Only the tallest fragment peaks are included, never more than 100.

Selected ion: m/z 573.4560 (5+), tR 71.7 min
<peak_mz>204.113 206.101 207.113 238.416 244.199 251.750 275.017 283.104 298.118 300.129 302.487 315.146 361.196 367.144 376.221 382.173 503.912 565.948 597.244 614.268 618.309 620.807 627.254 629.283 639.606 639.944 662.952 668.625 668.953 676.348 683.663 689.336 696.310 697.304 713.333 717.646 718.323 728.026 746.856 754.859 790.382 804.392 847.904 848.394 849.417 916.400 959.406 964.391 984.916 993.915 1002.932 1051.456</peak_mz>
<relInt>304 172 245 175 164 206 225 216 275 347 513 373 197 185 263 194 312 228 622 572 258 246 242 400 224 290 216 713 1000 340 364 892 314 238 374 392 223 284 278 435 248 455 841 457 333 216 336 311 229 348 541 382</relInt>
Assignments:
| m/z | ion |
|---|---|
| 668.953 | y16+++ isotope |
| 689.336 | y11++ |
| 847.904 | y14++ |
| 668.625 | y16+++ |
| 597.244 | b5-NH3 |
| 614.268 | b5 |
| 804.392 | y13++ |
| 754.859 | y12++ |
| 717.646 | y17+++ |
| 713.333 | b6 |
| 315.146 | b2 |
| 993.915 | y16-NH3++ |
| 300.129 | QGN internal |
| 676.348 | y5 |
| 696.310 | b6-NH3 |
| 639.944 | y15+++ isotope |
| 298.118 | b2-NH3 |
| 376.221 | y3 |
| 790.382 | y6 |
| 620.807 | y10++ |
| 639.606 | y15+++ |
Match: WQQGNVFSC[+119.0041]SVMHEALHNHYTQK, fairly confident, 85%
Modifications: cysteinylation on C9 | Chemical formula: C123H179N37O37S3 | Measured neutral mass: 2862.244 Da

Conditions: Sample organism: Homo sapiens. Recorded for this sample: method: label-free LC-MS/MS, Q Exactive HF-X. Protein cleavage by trypsin. Ions fragmented via HCD.